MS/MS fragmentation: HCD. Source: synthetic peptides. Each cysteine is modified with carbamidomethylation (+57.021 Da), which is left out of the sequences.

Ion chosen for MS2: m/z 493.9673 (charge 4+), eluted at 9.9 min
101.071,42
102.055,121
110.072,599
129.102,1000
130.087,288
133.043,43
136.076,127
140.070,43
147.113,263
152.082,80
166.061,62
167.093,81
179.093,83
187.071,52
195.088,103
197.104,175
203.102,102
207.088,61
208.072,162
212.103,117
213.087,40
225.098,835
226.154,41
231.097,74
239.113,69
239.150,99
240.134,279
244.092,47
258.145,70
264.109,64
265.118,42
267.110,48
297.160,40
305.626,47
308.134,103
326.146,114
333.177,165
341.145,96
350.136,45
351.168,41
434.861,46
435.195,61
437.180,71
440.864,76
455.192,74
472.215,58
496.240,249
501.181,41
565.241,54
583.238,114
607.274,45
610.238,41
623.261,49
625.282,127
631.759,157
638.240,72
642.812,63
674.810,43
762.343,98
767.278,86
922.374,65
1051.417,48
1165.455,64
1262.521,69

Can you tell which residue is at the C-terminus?
Lysine (K).

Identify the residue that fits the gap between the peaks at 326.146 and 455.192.
Subtraction gives 129.046, which matches the residue mass of glutamate (E) (129.043).

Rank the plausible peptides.
SHTEQKPNECHEYGEK, 99%

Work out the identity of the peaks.
147.113: y1+
333.177: y3+
167.093: y3++
496.240: y4+
625.282: y5+
762.343: y6+
922.374: y7+
1051.417: y8+
1165.455: y9+
1262.521: y10+
631.759: y10++
225.098: b2+
326.146: b3+
455.192: b4+
351.168: b9+++
129.102: y1-H2O+
130.087: y1-NH3+
258.145: y2-H2O+
607.274: y5-H2O+
207.088: b2-H2O+
437.180: b4-H2O+
565.241: b5-H2O+
197.104: a2+
187.071: int(GE)
203.102: int(TE-CO)
212.103: int(PN)
213.087: int(TE-H2O)
226.154: int(KP)
231.097: int(TE)
239.113: int(HT)
244.092: int(NE)
267.110: int(HE)
341.145: int(PNE)
350.136: int(EYG)
501.181: int(PNEC)
638.240: int(PNECH)
767.278: int(PNECHE)
101.071: imm. Q
102.055: imm. E
110.072: imm. H
133.043: imm. C(cam)
136.076: imm. Y

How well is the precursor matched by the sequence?
Calculation gives m/z 493.9668, hence an error of +1.0 ppm.

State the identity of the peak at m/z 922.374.
It is y7+ at m/z 922.374: the last 7 residues (CHEYGEK), charge 1+.

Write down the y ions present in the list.
y1, y3, y4, y5, y6, y7, y8, y9 and y10.

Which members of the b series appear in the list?
b2, b3, b4 and b9.